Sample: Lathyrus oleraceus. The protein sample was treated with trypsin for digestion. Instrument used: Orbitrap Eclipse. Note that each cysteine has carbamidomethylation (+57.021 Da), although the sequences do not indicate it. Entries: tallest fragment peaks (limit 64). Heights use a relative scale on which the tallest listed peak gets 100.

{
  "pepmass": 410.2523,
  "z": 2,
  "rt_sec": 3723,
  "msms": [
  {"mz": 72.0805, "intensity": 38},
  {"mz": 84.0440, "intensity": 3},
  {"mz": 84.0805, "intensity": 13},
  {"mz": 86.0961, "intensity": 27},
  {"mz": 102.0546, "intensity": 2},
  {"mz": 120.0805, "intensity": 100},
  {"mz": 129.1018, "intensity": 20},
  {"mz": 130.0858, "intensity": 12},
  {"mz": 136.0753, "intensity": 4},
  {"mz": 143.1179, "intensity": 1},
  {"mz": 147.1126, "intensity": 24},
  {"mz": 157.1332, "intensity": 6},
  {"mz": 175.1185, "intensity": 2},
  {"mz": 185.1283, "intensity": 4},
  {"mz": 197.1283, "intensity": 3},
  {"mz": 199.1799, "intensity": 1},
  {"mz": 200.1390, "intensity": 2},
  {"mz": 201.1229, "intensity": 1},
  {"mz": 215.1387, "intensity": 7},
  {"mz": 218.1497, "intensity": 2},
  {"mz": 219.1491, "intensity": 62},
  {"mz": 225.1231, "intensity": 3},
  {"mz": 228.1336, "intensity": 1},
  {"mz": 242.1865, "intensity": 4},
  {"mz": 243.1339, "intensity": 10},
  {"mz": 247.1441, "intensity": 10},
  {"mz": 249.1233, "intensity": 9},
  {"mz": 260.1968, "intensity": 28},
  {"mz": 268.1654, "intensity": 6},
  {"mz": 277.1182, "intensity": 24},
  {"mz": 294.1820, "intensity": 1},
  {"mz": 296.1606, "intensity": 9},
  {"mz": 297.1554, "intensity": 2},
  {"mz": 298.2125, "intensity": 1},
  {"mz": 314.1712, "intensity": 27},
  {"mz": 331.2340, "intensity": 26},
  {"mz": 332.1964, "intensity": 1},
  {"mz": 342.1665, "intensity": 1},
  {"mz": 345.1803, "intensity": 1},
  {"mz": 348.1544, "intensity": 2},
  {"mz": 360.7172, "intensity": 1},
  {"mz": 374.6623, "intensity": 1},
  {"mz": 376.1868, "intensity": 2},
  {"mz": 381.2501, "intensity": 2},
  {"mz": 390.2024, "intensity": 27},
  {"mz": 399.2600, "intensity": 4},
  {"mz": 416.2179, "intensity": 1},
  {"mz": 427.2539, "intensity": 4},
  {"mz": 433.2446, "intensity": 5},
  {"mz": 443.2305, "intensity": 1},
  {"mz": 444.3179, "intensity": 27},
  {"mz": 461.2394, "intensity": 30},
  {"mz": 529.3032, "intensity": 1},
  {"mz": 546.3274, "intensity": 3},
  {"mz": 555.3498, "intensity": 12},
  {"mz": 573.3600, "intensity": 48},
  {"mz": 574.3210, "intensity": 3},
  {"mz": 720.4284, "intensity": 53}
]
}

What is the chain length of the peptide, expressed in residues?
Residues: 7.

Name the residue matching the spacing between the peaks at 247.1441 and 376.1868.
gap=129.0427; residue=glutamate (E); residue mass=129.0426

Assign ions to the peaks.
y1 +K (147.11); y2 +I (260.20); y3 +A (331.23); y4 +L (444.32); y5 +E (573.36); y6 +F (720.43); y6(2+) (360.72); b2 +VF (247.14); b3 +E (376.19); y1-H2O (129.10); y1-NH3 (130.09); y2-H2O (242.19); y5-H2O (555.35); a2 (219.15); int(LA-CO) (157.13); int(LA) (185.13); int(EL-CO) (215.14); int(EL-H2O) (225.12); int(EL) (243.13); int(FE-CO) (249.12); int(FE) (277.12); int(ELA-H2O) (296.16); int(LAI) (298.21); int(ELA) (314.17); int(FEL) (390.20); int(ELAI) (427.25); int(FELA) (461.24); immonium V (72.08); immonium E-H2O (84.04); immonium K-NH3 (84.08); immonium L/I (86.10); immonium E (102.05); immonium F (120.08)

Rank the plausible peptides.
VFELAIK
Estimated confidence: 0.99
Runners-up: none

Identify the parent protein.
LETM1-like protein (KIW84_062264, A0A9D4W7Y5, Pisum sativum), residues 138 to 144.